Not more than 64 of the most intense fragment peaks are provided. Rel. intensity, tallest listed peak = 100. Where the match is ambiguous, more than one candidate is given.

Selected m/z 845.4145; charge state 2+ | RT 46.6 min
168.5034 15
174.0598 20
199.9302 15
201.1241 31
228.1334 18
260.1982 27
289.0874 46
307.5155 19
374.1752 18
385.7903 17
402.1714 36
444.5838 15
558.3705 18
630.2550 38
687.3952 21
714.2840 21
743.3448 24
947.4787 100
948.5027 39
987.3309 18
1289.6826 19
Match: [Acetyl]-MDINNIMEEVQAIK [very high, 99%]
Mass error: +1.8 ppm
Matched intensity: 64%
Bonds covered: 8 of 13
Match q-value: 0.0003
Peaks accounted for: 174.06 = b_1 | 228.13 = IN internal | 260.20 = y_2 | 289.09 = b_2 | 374.18 = a_3 | 402.17 = b_3 | 558.37 = y_5 | 630.26 = b_5 | 687.40 = y_6 | 743.34 = b_6 | 947.48 = y_8

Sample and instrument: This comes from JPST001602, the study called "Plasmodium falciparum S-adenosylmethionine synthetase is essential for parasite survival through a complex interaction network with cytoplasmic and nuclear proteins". The sample: organism: Plasmodium falciparum; strain: NF54; extract: streptavidin pull-down of biotinylated proteins; method: nanoLC-MS/MS Orbitrap Exploris 480 DDA positive mode. The protease here was trypsin. Method used for fragmentation: HCD.